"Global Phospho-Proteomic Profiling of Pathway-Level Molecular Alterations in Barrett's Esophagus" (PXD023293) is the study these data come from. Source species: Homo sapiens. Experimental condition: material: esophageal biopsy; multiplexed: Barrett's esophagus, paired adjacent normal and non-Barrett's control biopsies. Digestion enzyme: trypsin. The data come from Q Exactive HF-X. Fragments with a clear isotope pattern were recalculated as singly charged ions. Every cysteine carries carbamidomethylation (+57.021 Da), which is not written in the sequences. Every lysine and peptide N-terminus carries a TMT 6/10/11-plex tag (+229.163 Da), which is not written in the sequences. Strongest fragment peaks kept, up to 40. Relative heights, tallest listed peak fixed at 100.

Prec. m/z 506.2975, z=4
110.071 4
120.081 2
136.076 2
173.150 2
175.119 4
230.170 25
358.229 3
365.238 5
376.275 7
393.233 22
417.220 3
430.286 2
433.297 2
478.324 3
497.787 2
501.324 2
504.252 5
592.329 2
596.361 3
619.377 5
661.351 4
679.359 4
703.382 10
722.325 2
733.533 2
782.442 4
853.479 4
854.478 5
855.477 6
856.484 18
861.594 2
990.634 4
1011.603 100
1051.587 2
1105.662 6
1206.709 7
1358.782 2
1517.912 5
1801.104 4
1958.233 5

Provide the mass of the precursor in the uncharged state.
Neutral mass: 2021.161 Da; formula: (m/z − 1.00728) × 4.

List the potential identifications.
SLASDITDEQKK
Estimated probability: 0.99
Could also be: none in contention

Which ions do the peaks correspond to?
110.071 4 unknown
120.081 2 unknown
136.076 2 unknown
173.150 2 unknown
175.119 4 unknown
230.170 25 whole tag
358.229 3 unknown
365.238 5 unknown
376.275 7 y1
393.233 22 unknown
417.220 3 unknown
430.286 2 b2
433.297 2 unknown
478.324 3 unknown
497.787 2 unknown
501.324 2 b3
504.252 5 unknown
592.329 2 unknown
596.361 3 unknown
619.377 5 unknown
661.351 4 unknown
679.359 4 unknown
703.382 10 b5
722.325 2 unknown
733.533 2 y2
782.442 4 unknown
853.479 4 unknown
854.478 5 unknown
855.477 6 unknown
856.484 18 unknown
861.594 2 y3
990.634 4 y4
1011.603 100 unknown
1051.587 2 unknown
1105.662 6 y5
1206.709 7 y6
1358.782 2 unknown
1517.912 5 unknown
1801.104 4 unknown
1958.233 5 unknown

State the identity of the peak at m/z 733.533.
Peak m/z 733.533 -> y2: the last 2 residues (KK), charge 1+.